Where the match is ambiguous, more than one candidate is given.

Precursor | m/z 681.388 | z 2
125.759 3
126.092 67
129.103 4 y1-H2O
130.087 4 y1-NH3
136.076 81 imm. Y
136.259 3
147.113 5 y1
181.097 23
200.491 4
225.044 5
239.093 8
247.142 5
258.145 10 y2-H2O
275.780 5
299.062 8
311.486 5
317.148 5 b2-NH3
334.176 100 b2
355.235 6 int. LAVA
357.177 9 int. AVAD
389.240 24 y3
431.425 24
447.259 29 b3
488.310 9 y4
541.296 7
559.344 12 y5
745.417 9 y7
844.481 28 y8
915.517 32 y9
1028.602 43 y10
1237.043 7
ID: [+42.0106]-YKLAVADAVIEK - near certain
Modifications: acetylation on the N-terminus
Explained intensity: 70%
Protein: Tryptophan--tRNA ligase, mitochondrial (WARS2, Q9UGM6)
Protein's organism: Homo sapiens
Precursor neutral mass: 1360.761 Da

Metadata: Sample source (organism): Homo sapiens. Digestion enzyme: trypsin. Ion dissociation was performed by HCD.